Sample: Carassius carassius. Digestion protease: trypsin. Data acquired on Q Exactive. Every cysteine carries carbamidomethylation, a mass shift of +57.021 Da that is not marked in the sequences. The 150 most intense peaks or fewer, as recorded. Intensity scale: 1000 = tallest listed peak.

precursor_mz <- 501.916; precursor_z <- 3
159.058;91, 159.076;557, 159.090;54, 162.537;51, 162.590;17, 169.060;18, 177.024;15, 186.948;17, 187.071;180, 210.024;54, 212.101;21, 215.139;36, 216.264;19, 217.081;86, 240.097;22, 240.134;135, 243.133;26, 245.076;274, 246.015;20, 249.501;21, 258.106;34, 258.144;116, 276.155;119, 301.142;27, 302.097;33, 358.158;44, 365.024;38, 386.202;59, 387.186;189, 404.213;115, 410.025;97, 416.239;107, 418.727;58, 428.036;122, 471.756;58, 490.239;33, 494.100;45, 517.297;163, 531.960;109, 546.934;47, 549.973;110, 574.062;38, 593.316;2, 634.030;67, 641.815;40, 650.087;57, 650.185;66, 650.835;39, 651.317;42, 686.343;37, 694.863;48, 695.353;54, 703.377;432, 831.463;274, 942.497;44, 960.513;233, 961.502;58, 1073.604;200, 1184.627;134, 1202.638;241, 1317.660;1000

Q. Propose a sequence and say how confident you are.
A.
1. DADELEKWIQEK (prob. 99%)

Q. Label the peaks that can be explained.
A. y10 at 1317.660 | a2 at 159.076 | y5 at 703.377 | internal DE at 245.076 | y6 at 831.463 | y9 at 1202.638 | y7 at 960.513 | y8 at 1073.604 | y3-NH3 at 387.186 | b2 at 187.071 | y4 at 517.297 | y9-H2O at 1184.627 | y2 at 276.155 | y2-H2O at 258.144 | y3 at 404.213 | y6++ at 416.239 | internal DE-CO at 217.081 | y3-H2O at 386.202 | y7-H2O++ at 471.756 | immonium W at 159.090 | internal DEL at 358.158 | y7-H2O at 942.497 | y5-NH3 at 686.343 | internal EL-CO at 215.139 | internal QE at 258.106 | b3 at 302.097 | internal EL at 243.133 | internal QE-H2O at 240.097 | b2-H2O at 169.060 | y9-NH3++ at 593.316

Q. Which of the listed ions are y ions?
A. y2, y3, y4, y5, y6, y7, y8, y9 and y10.